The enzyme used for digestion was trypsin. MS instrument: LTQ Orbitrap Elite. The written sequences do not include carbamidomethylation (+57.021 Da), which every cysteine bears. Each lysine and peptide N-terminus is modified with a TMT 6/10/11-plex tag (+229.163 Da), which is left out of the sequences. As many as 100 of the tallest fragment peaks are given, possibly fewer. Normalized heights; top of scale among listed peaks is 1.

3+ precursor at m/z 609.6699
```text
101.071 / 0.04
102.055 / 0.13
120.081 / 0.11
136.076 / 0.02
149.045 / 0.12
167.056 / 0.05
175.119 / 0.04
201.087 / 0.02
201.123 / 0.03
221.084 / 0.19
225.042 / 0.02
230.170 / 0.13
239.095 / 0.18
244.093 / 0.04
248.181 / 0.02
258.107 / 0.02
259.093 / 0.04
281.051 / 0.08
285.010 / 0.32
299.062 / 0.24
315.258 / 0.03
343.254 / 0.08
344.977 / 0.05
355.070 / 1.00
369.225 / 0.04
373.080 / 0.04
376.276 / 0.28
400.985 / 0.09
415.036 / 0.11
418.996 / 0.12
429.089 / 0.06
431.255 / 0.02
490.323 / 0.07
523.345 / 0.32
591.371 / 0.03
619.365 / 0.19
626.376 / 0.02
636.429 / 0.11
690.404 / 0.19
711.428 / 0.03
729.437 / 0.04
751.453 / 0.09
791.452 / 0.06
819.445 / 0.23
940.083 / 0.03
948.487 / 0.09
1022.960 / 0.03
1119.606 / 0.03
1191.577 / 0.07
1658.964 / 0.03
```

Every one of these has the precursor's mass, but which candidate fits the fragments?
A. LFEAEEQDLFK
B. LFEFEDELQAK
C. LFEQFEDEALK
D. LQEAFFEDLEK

A - LFEAEEQDLFK. Matched b and y ions per candidate: 11 for A, 4 for B, 4 for C and 2 for D.

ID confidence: 99%
Peak labels: 101.071 = immonium Q; 102.055 = immonium E; 120.081 = immonium F; 230.170 = tag ion; 315.258 = a1; 343.254 = b1; 376.276 = y1; 431.255 = y5-H2O++; 490.323 = b2; 523.345 = y2; 591.371 = a3; 619.365 = b3; 636.429 = y3; 690.404 = b4; 751.453 = y4; 791.452 = a5; 819.445 = b5; 948.487 = b6; 1191.577 = b8